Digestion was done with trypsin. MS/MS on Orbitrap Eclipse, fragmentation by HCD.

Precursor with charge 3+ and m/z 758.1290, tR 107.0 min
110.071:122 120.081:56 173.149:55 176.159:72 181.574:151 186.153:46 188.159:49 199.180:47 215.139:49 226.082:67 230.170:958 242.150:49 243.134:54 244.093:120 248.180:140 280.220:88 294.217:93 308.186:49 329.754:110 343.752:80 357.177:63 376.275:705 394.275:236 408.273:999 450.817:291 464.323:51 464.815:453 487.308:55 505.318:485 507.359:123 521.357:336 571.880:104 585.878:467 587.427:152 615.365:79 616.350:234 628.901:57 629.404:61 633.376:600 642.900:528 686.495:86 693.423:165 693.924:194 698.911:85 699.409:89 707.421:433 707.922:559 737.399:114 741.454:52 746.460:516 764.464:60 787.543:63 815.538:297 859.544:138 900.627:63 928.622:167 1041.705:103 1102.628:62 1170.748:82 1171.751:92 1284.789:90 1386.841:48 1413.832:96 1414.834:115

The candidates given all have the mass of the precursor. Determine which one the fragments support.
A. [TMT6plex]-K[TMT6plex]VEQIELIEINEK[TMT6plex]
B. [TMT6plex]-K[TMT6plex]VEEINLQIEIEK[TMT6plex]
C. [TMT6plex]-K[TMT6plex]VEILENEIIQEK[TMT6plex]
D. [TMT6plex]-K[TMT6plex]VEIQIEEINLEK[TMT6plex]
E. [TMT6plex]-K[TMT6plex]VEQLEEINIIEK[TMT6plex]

C, namely [TMT6plex]-K[TMT6plex]VEILENEIIQEK[TMT6plex].

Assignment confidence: 0.99
Assignments: {"int(EI-CO)": 215.139, "int(EN-H2O)": 226.082, "intact tag": 230.170, "int(IQ)": 242.150, "int(EI)": 243.134, "int(EN)": 244.093, "b1(2+)": 294.217, "y3-H2O(2+)": 308.186, "b2(2+)": 343.752, "int(LEN)": 357.177, "y1": 376.275, "b3(2+)": 408.273, "b4(2+)": 464.815, "y2-H2O": 487.308, "y2": 505.318, "b5(2+)": 521.357, "b6(2+)": 585.878, "b1": 587.427, "y3-H2O": 615.365, "y3": 633.376, "b7(2+)": 642.900, "b2": 686.495, "b8-NH3(2+)": 698.911, "b8-NH3(2+)+i": 699.409, "b8(2+)": 707.421, "b8(2+)+i": 707.922, "y4": 746.460, "a3": 787.543, "b3": 815.538, "y5": 859.544, "a4": 900.627, "b4": 928.622, "b5": 1041.705, "y7": 1102.628, "b6": 1170.748, "b6+i": 1171.751, "b7": 1284.789, "b8": 1413.832, "b8+i": 1414.834}